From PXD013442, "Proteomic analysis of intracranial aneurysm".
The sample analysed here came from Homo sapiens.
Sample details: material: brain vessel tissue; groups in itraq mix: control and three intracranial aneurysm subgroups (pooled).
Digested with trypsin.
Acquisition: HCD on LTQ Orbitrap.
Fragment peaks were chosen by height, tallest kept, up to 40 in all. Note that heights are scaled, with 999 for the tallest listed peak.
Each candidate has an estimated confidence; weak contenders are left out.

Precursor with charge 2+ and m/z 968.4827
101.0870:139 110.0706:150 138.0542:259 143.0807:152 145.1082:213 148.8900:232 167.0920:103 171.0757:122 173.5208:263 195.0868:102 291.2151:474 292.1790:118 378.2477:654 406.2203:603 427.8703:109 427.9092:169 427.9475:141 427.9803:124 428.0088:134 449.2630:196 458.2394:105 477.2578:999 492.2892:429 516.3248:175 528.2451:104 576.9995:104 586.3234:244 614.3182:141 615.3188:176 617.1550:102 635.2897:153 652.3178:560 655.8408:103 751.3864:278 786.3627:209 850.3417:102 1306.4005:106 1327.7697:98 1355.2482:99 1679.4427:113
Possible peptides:
  (itraq4)-FNAHGDANTIVC(cam)NSK(itraq4) (99%)
Modified residues: an iTRAQ 4-plex tag on the N-terminus, carbamidomethylation on C12 and an iTRAQ 4-plex tag on K15; Elemental formula: C76[13C]6H130N24[15N]2O26S; Calculated monoisotopic mass: 1934.9512 Da; Intensity explained: 65%; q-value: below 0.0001; Source protein: Galectin-1 (LGALS1, P09382); Protein positions: 50-64; Stretches of unproven order: G5-D6, A7-I10
Assignments:
101.0870 139 ?
110.0706 150 H immonium
138.0542 259 ?
143.0807 152 ?
145.1082 213 cleaved tag
148.8900 232 ?
167.0920 103 HG-CO internal
171.0757 122 ?
173.5208 263 ?
195.0868 102 HG internal
291.2151 474 y_1
292.1790 118 b_1
378.2477 654 y_2
406.2203 603 b_2
427.8703 109 ?
427.9092 169 ?
427.9475 141 ?
427.9803 124 ?
428.0088 134 ?
449.2630 196 a_3
458.2394 105 ?
477.2578 999 b_3
492.2892 429 y_3
516.3248 175 ?
528.2451 104 b_9-NH3 2+
576.9995 104 ?
586.3234 244 a_4
614.3182 141 b_4
615.3188 176 ?
617.1550 102 ?
635.2897 153 y_4-NH3
652.3178 560 y_4
655.8408 103 ?
751.3864 278 y_5
786.3627 209 b_6
850.3417 102 ?
1306.4005 106 ?
1327.7697 98 ?
1355.2482 99 ?
1679.4427 113 ?